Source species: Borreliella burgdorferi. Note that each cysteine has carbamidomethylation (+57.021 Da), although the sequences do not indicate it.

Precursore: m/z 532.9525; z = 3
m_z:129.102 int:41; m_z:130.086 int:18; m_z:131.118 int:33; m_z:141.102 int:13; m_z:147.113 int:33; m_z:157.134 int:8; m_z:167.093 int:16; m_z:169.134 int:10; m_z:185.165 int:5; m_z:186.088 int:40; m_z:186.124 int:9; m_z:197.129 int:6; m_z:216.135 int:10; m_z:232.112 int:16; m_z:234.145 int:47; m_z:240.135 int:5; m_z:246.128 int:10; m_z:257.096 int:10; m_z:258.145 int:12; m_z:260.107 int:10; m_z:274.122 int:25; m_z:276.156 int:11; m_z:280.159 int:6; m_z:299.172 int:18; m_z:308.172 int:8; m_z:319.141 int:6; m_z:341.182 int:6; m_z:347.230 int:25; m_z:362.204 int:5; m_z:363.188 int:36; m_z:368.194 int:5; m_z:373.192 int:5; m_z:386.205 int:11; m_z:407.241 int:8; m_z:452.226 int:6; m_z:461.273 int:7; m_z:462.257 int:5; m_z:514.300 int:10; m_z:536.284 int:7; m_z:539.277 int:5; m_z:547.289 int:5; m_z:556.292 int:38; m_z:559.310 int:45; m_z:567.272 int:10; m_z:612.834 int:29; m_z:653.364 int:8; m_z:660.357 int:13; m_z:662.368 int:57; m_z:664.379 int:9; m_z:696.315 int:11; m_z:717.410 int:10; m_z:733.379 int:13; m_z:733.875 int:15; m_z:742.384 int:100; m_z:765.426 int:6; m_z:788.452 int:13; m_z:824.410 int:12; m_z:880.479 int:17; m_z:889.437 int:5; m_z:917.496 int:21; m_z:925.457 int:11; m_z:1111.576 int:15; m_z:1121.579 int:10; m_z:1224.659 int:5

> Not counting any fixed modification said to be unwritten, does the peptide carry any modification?
Yes, record phosphorylation on T6.

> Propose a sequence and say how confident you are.
ICLLKT[Phospho]KESPSLK
Confidence: highly likely

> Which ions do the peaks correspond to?
742.38 [y12++], 662.37 [y11++], 129.10 [y1-H2O], 147.11 [y1], 347.23 [y3], 274.12 [b2], 130.09 [y1-NH3], 733.88 [y12-NH3++], 788.45 [y7], 660.36 [y6], 733.38 [y12-H2O++], 246.13 [a2], 653.36 [y11-H2O++], 536.28 [int. LLKT[Phospho]]

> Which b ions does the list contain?
b2.